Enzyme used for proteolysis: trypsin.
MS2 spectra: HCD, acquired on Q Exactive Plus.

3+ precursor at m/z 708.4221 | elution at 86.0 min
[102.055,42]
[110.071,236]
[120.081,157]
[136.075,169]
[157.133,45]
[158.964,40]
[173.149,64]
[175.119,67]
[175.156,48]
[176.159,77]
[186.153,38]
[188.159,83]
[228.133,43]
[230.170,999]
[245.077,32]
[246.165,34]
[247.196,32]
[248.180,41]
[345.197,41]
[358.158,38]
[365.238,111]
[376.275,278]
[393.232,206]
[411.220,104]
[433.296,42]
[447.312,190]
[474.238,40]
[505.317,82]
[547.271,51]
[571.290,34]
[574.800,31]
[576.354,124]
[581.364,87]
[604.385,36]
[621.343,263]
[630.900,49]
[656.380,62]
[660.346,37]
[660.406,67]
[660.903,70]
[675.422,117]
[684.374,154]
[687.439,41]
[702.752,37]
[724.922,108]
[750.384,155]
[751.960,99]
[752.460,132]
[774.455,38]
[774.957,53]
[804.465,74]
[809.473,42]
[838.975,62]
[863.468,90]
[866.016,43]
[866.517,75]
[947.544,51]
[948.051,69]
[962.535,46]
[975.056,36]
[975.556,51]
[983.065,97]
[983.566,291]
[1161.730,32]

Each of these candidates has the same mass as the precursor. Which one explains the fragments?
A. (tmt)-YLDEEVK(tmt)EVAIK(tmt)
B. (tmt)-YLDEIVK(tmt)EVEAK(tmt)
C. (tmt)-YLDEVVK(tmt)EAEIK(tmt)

It's B: (tmt)-YLDEIVK(tmt)EVEAK(tmt). Ion types: b and y; matched: 8 for A, 21 for B and 8 for C.

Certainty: 99%
What each peak is: 230.17 -> cleaved tag | 376.28 -> y1 | 621.34 -> b3 | 393.23 -> b1 | 447.31 -> y2 | 136.08 -> imm. Y | 750.38 -> b4 | 752.46 -> y9 2+ isotope | 576.35 -> y3 | 675.42 -> y4 | 365.24 -> a1 | 724.92 -> b8 2+ | 751.96 -> y9 2+ | 863.47 -> b5 | 581.36 -> y6 2+ | 866.52 -> y11 2+ isotope | 804.47 -> y5 | 660.90 -> b7 2+ isotope | 660.41 -> b7 2+ | 838.98 -> b10 2+ | 774.96 -> b9 2+ isotope | 630.90 -> y7 2+ | 962.54 -> b6 | 866.02 -> y11 2+ | 102.06 -> imm. E | 809.47 -> y10 2+ | 687.44 -> y8 2+ | 774.46 -> b9 2+ | 358.16 -> internal LDE | 702.75 -> parent-NH3 3+ | 245.08 -> internal DE | 1161.73 -> y6